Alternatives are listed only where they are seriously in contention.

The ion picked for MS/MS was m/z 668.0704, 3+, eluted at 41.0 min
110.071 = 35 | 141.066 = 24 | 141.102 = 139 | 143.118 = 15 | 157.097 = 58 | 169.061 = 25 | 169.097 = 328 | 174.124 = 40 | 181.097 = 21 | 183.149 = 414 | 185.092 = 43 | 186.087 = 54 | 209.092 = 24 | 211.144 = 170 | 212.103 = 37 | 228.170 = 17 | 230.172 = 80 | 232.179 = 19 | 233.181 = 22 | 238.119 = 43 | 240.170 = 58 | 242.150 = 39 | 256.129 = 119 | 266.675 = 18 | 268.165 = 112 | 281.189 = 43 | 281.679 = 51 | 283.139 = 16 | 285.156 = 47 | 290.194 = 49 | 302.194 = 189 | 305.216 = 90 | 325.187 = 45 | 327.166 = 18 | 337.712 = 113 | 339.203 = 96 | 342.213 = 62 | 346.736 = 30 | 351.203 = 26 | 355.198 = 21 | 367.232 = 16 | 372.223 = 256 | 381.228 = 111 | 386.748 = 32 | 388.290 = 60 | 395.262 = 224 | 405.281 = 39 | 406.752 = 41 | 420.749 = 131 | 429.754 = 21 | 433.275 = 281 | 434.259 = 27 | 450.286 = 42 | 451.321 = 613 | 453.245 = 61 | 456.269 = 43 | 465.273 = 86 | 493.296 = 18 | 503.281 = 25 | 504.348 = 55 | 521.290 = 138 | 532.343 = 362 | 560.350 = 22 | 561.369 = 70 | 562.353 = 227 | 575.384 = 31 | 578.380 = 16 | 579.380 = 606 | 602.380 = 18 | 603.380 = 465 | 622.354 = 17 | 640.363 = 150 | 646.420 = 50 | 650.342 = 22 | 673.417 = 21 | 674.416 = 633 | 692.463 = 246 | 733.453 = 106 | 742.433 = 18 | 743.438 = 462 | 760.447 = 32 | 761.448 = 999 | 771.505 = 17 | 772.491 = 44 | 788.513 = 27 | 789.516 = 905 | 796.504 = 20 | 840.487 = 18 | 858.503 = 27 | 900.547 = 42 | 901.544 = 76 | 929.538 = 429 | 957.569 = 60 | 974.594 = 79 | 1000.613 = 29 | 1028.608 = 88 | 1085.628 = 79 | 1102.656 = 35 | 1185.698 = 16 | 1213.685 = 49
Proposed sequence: [+304.2071]-QVAASPAVGQPLQK[+304.2071] [almost certain]
PTMs: a TMTpro tag on the N-terminus and a TMTpro tag on K14 | Formula: C77[13C]14H154N20[15N]4O25 | Calculated mass: 2001.1868 Da | Precursor error: +1.3 ppm | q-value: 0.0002 | Order not fixed by the main ion series: none
Annotation: 761.448: b5, 789.516: y4, 674.416: b4, 451.321: y1, 579.380: y2, 603.380: b3, 743.438: b5-H2O, 929.538: b7, 183.149: internal PL-CO, 532.343: b2, 169.097: internal PA, 433.275: b1, 692.463: y3, 562.353: y2-NH3, 395.262: y4^2, 211.144: internal PL, 141.102: internal PA-CO, 256.129: internal ASP, 268.165: internal PAV, 733.453: a5, 339.203: internal QPL, 305.216: intact tag, 1028.608: b8, 974.594: y6, 1085.628: b9, 901.544: a7, 561.369: y2-H2O, 453.245: internal PAVGQ, 957.569: y6-NH3, 157.097: internal VG, 504.348: a2, 186.087: internal GQ, 281.679: y2-NH3^2, 646.420: a4, 290.194: y2^2, 1213.685: b10, 285.156: internal VGQ, 325.187: internal PAVG, 772.491: y4-NH3, 238.119: internal ASP-H2O, 185.092: internal SP, 900.547: y5-NH3, 405.281: a1, 242.150: internal LQ, 386.748: y4-NH3^2, 575.384: a3, 346.736: y3^2, 1000.613: a8, 858.503: b6, 355.198: internal SPAV, 327.166: internal AASP, 840.487: b6-H2O, 771.505: y4-H2O, 283.139: internal GQP, 1185.698: a10

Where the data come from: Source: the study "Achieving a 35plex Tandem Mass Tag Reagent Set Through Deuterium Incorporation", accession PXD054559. Biological source: Homo sapiens. Recorded for this sample: material: cells. Digestion was done with trypsin. Fragmentation technique: HCD.